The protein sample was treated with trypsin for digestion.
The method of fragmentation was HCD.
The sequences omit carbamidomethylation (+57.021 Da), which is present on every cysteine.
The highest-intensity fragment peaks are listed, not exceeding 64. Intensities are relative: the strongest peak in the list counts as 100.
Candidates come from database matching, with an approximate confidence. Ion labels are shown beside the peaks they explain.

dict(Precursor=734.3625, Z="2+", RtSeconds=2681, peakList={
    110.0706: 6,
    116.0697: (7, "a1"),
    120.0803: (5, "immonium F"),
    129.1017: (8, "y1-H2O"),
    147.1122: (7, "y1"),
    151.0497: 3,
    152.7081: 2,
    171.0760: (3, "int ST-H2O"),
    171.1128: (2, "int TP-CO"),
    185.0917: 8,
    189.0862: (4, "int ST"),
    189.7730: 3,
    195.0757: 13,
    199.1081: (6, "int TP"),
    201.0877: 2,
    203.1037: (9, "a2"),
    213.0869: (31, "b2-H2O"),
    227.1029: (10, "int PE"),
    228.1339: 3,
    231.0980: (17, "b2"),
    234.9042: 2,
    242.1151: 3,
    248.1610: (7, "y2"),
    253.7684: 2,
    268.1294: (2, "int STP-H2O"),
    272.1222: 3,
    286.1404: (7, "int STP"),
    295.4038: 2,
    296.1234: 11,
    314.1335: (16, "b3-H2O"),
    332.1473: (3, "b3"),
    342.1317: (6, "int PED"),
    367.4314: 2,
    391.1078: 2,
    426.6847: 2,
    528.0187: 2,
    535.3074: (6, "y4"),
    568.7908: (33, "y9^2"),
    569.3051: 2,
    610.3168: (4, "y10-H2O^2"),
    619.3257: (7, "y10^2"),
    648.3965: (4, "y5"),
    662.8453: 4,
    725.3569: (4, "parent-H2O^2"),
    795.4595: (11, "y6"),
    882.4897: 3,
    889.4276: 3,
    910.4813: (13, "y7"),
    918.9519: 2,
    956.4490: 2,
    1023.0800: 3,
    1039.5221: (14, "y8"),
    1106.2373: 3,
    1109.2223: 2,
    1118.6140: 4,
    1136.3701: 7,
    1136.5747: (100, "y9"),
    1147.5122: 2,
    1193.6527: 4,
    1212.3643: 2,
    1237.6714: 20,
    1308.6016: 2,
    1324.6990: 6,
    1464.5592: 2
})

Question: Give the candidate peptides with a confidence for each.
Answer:
* [Acetyl]-TSTPEDFIRMTK [very high, 99%]

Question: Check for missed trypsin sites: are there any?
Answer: Count: 1. Location: after R9.